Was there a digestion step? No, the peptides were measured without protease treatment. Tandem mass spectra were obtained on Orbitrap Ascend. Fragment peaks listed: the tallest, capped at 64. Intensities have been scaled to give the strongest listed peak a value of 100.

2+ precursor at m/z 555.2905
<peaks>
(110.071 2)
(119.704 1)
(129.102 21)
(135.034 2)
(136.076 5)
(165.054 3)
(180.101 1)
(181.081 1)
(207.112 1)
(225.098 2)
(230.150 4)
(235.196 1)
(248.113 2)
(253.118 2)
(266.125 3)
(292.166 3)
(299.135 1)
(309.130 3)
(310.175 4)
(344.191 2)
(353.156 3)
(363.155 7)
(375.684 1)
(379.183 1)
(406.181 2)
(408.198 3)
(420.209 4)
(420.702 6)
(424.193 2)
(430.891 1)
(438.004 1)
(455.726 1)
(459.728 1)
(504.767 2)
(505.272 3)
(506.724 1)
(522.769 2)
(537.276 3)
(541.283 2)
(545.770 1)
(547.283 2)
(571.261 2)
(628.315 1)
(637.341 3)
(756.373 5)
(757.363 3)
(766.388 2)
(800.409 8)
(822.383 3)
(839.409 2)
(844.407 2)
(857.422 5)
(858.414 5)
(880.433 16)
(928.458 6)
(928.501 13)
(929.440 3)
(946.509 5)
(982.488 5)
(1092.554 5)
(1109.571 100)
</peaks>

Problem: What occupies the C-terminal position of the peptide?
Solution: Y, tyrosine.

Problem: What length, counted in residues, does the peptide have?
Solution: 9 residues.

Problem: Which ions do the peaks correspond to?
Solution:
110.071  immonium H
136.076  immonium Y
230.150  b2
292.166  y2-18
310.175  y2
344.191  b3
504.767  y8^2
637.341  b6
766.388  y6
800.409  b7
880.433  y7
928.501  b8
1109.571  precursor

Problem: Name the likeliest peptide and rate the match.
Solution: TKNGHVYKY
Match confidence: 0.99
Other possibilities: n/a

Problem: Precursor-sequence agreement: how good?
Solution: The m/z should be 555.2905 in theory, so the error is -0.1 ppm.

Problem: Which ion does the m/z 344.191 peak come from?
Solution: m/z 344.191: b3, the first 3 residues (TKN), charge 1+.